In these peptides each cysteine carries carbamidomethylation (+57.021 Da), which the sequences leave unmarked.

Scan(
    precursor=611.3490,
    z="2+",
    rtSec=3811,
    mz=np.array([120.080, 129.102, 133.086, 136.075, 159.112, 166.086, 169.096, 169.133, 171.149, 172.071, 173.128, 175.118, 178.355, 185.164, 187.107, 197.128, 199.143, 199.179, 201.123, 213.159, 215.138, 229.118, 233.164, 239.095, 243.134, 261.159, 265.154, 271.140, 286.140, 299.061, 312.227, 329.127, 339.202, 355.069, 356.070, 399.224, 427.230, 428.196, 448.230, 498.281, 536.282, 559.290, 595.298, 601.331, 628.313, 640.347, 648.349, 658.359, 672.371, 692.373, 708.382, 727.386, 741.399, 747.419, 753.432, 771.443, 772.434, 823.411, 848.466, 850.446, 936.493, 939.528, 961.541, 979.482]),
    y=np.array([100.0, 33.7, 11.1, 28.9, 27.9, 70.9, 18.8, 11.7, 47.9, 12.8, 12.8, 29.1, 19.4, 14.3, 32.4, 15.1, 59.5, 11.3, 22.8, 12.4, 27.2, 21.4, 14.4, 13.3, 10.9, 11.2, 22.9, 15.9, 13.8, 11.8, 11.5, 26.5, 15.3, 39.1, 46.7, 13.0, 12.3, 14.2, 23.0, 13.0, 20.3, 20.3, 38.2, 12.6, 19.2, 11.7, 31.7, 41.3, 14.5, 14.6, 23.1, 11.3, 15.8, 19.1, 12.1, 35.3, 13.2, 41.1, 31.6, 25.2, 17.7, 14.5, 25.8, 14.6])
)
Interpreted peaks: 166.086: y1 +F; 265.154: y2 +V; 199.143: b2 +VV; 312.227: b3 +I; 601.331: b6 +TGM; 658.359: b7 +G; 771.443: b8 +L; 640.347: b7-H2O; 753.432: b8-H2O; 939.528: b10-H2O; 171.149: a2; 120.080: imm F
Potential peptides:
1) VVITGMGLVSVF (confidence 99%)
Mods: none
Chemical formula: C57H96N12O15S
Calculated mass: 1220.6839 Da
Mass error: -0.4 ppm
Matched intensity: 29%
Bond coverage: 7 of 11
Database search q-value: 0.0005
Observed mass: 1220.683 Da
Specificity: one end was not made by the enzyme

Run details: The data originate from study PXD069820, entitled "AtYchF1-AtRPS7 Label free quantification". Sampled organism(s): Arabidopsis thaliana. The sample: material: whole seedlings; time: 11 days old. Digestion was done with trypsin. Precursors were fragmented using HCD; instrument: Orbitrap Fusion Lumos.